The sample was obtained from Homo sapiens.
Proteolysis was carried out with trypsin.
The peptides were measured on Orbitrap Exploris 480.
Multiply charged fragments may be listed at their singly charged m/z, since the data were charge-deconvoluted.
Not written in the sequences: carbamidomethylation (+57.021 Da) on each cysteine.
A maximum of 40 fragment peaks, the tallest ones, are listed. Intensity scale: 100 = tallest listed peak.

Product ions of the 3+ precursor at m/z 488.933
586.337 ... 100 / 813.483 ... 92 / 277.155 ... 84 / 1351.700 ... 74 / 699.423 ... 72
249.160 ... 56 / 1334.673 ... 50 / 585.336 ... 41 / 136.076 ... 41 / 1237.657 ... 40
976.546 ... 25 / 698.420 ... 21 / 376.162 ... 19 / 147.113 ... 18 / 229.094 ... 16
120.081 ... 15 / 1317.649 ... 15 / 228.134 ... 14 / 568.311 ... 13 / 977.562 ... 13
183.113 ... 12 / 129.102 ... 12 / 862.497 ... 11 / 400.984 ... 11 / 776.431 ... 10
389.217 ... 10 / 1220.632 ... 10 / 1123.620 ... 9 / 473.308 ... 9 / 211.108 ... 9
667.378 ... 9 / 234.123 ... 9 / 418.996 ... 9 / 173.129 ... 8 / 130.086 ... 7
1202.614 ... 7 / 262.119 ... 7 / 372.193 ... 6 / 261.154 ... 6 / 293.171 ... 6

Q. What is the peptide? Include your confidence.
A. LNNFYPKDINVK
Probability correct: 0.99

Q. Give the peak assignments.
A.
y1	147.113
y4	473.308
y7	813.483
y8	976.546
y9	1123.620
y10	1237.657
y11	1351.700
b2	228.134
y1-H2O	129.102
y1-NH3	130.086
y6-H2O	698.420
y10-NH3	1220.632
y11-NH3	1334.673
b2-NH3	211.108
int NN	229.094
int NF-CO	234.123
int NF	262.119
int NNF	376.162
int YPK	389.217
int PKDIN	568.311
int PKDINV	667.378
immonium F	120.081
immonium Y	136.076

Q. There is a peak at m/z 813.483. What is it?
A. It is y7 at m/z 813.483: the last 7 residues (PKDINVK), charge 1+.

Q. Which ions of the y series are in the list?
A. y1, y4, y7, y8, y9, y10 and y11.

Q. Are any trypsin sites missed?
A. Missed cleavages: 1; C-terminal to K7.